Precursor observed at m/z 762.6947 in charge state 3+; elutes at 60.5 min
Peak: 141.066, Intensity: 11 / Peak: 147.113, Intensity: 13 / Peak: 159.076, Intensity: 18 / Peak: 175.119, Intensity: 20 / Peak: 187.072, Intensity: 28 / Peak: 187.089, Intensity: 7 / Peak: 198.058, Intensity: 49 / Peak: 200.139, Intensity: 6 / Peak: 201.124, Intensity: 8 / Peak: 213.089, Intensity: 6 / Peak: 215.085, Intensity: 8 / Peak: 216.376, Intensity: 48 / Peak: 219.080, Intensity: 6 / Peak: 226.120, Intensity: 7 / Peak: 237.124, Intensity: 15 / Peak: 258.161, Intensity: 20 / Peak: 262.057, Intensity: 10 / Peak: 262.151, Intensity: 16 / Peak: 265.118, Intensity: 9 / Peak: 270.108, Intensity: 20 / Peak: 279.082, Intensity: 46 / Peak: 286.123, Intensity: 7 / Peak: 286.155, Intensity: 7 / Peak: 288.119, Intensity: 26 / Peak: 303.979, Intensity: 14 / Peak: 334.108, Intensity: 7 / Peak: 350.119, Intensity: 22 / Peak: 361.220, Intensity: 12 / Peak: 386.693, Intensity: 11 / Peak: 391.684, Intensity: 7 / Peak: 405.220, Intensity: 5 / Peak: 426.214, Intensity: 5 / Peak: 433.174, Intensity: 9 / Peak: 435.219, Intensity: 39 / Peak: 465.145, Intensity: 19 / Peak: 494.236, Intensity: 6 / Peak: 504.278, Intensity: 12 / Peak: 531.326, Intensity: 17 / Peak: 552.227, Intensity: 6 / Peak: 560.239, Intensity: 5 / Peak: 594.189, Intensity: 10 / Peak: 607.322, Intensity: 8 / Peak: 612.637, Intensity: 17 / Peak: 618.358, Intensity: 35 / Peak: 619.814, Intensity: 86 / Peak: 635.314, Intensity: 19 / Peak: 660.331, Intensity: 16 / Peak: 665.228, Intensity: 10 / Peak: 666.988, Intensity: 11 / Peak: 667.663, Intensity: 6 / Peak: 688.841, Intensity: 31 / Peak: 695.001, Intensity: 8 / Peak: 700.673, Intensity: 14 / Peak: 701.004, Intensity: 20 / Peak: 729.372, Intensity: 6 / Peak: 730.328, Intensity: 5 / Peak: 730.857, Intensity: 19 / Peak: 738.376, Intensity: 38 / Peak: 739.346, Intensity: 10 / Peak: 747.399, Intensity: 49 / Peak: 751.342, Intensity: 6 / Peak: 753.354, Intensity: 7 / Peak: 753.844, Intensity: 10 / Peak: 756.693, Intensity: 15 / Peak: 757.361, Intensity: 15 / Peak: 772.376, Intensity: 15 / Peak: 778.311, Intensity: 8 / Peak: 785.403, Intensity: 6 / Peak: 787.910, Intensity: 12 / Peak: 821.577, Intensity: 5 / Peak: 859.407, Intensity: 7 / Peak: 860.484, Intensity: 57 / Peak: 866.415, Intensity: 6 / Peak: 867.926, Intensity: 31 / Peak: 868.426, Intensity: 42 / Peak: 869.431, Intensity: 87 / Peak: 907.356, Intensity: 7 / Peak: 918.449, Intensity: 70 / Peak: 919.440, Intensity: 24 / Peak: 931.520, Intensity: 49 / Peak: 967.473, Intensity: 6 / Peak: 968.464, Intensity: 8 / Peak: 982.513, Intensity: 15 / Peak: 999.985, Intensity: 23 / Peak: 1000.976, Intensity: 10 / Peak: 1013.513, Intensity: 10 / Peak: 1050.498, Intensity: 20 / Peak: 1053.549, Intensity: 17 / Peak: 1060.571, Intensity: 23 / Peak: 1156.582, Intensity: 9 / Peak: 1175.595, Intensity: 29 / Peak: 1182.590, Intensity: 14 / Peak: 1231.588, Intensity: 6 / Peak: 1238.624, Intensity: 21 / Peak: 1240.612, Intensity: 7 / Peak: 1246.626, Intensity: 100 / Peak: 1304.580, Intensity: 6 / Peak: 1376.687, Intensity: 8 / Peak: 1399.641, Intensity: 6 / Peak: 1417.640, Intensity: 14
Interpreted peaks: 869.431 y7 | 918.449 y16++ | 868.426 y15++ M+1 | 435.219 y7++ | 738.376 y13++ | 867.926 y15++ | 688.841 y12++ | 187.072 b2 | 288.119 b3 | 999.985 y17++ | 701.004 y18+++ M+1 | 175.119 y1 | 270.108 b3-H2O | 1050.498 y18++ | 635.314 y5 | 159.076 a2 | 1053.549 y9 | 660.331 y11++ | 756.693 parent-H2O+++ | 982.513 y8 | 772.376 y6 | 1182.590 y10 | 1417.640 b13 | 700.673 y18+++ | 504.278 y4 | 787.910 y14++ | 386.693 y6++ | 666.988 y17+++ | 433.174 b4-H2O | 1376.687 y12 | 859.407 y15-NH3++ | 286.155 y2-H2O | 1399.641 b13-H2O | 552.227 b5 | 729.372 y13-H2O++ | 426.214 y7-H2O++
Candidates:
* GETYTC[+57.0215]VVGHEALPHMVTER | confident
PTMs: carbamidomethylation on C6
Molecular formula: C97H152N28O32S2
Calculated mass: 2285.0569 Da
Precursor error: +2.4 ppm
Share of listed intensity explained: 41%
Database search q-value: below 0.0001
Precursor neutral mass: 2285.062 Da
Residues the ladder does not order: G1-E2, V17-E19

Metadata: Source species: Bos taurus. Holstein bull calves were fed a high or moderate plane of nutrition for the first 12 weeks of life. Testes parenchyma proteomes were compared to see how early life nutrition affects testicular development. Recorded for this sample: material: testes parenchyma. Peptides were produced with trypsin as the protease. Spectra from Q Exactive, fragmentation method HCD.